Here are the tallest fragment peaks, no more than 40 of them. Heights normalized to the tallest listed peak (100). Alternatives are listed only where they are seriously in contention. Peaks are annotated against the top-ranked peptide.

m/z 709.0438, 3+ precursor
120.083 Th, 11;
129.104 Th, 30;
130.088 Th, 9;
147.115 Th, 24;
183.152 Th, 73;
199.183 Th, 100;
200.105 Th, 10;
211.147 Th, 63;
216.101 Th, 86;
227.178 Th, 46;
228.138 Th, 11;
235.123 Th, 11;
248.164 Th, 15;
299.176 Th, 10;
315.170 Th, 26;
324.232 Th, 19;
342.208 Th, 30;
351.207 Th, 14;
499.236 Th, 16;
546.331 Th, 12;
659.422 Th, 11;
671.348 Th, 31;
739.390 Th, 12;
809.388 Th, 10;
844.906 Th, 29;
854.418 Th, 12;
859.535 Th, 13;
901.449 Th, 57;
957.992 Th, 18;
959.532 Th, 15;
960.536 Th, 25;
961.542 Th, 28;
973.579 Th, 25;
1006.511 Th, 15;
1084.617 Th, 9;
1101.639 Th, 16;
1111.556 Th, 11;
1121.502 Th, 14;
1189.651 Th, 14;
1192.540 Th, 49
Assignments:
internal GTG	216.101
a2	183.152
b2	211.147
y16++	901.449
y18+++	671.348
y1-H2O	129.104
y15++	844.906
y1	147.115
b3	324.232
y17++	957.992
y18++	1006.511
y8	854.418
y7	739.390
F immonium	120.083
y10	1111.556
y14++	809.388
y1-NH3	130.088
Likeliest peptide: IPIIADEYVEKDFGTGMVK (0.99)
Elemental formula: C97H153N21O30S
Calculated monoisotopic mass: 2124.0813 Da
Explained intensity: 50%
Bond coverage: 9 of 18
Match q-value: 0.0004
Cleavage: one end was not made by the enzyme

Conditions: Recorded for this sample: material: bacterial cells; medium: meat simulation medium; time: exponential growth phase. Protease for the digest: trypsin. Setup: Q Exactive HF-X, HCD.